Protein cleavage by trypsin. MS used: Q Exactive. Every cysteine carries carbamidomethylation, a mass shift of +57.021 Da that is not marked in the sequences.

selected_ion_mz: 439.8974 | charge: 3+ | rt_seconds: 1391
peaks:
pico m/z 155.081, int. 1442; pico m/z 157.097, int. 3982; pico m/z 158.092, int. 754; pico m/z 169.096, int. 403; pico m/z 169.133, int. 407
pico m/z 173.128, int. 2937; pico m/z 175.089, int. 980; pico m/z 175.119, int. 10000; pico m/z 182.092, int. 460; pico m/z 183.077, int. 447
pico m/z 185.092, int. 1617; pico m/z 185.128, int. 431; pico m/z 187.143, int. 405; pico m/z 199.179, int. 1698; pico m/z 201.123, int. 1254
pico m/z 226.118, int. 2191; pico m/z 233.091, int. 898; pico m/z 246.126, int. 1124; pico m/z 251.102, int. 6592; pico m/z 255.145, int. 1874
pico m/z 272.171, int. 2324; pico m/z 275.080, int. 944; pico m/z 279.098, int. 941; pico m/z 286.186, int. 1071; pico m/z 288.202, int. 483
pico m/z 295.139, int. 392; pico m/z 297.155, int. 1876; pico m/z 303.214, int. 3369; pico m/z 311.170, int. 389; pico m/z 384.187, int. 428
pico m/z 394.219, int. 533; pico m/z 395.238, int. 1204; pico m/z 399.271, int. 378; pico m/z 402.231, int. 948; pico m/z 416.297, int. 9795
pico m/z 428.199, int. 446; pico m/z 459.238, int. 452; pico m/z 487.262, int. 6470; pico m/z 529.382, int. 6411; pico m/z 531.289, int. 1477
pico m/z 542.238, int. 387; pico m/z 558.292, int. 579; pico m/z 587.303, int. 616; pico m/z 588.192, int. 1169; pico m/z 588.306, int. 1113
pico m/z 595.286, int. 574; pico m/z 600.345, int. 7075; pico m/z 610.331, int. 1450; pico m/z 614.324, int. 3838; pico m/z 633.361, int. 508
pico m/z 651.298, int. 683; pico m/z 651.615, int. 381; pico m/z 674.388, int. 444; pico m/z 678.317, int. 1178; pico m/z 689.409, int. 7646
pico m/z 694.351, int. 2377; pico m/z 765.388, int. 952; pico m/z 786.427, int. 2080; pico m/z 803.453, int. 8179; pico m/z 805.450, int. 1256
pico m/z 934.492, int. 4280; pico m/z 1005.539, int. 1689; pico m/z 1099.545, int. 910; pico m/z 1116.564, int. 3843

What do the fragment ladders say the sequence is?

Since the precursor at m/z 439.8974 has charge 3+, its neutral mass is 1316.670 Da.

y series, read from the C-terminus, starting from water plus a proton (19.018):
y1 175.119: +156.101 = R
y2 303.214: +128.095 = K
y3 416.297: +113.083 = L/I
y4 529.382: +113.085 = L/I
y5 689.409: +160.027 = C(+57.02)
y6 803.453: +114.044 = N
y7 934.492: +131.039 = M
y8 1005.539: +71.047 = A
Step from the final y ion to the whole peptide (MH+): 312.14 = residues left unassigned

b series | from N-terminus | start H+ (1.007):
b2 185.092: +184.085 = perhaps P + S (order unknown)
b4 384.187: +199.095 = perhaps A + Q (order unknown)

Given the precursor mass, the b ion at 185.092 and the y ion at 1005.539 break bonds that are 128.05 apart: Q

Together the steps give [184.085 Da]QAMNCLLKR, with each open stretch written as its mass. Leu and Ile weigh the same, so both are written L.

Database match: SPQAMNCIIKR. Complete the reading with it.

184.085 Da is SP, whose residues add up to 184.085.
The whole peptide comes to 1316.669 Da, against 1316.670 measured.

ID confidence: firm, 99%
Assigned peaks:
y1 +R	175.119
y2 +K	303.214
y3 +I	416.297
y4 +I	529.382
y5 +C	689.409
y6 +N	803.453
y6++	402.231
y7 +M	934.492
y8 +A	1005.539
b2 +SP	185.092
b4 +QA	384.187
y1-NH3	158.092
y2-NH3	286.186
y3-NH3	399.271
y6-NH3	786.427
y7-NH3++	459.238
y9-NH3	1116.564
b3-H2O	295.139
a2	157.097
int. PQ	226.118
int. NC	275.080
int. PQA	297.155
int. PQAMN	542.238